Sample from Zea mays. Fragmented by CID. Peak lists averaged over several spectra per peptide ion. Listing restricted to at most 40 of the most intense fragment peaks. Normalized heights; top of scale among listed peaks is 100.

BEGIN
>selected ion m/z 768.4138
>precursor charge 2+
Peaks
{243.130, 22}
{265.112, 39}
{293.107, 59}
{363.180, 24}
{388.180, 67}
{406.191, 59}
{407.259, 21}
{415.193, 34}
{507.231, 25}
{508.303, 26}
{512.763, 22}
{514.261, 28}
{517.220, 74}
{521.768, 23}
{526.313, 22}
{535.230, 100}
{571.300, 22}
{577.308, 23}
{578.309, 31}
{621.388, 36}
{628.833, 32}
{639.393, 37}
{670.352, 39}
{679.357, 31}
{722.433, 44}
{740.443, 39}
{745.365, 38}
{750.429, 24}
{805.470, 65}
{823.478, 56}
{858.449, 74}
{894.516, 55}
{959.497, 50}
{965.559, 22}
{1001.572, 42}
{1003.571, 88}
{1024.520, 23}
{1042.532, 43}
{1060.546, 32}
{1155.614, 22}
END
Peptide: EYLEPLLTTITTAA
Assignment confidence: 99%
Calculated mass: 1534.8130 Da | Share of listed intensity explained: 53% | Order taken from the database: E1-Y2, P5-L6, T11-A14
Labelled peaks:
LE internal 243.130
a2 265.112
b2 293.107
y4 363.180
b3-H2O 388.180
b3 406.191
a4 507.231
b4-H2O 517.220
PLLTT internal 526.313
b4 535.230
y6 577.308
PLLTTI internal 639.393
b6 745.365
b7 858.449
b8 959.497
y10 1001.572
b9-H2O 1042.532
b9 1060.546
b10-H2O 1155.614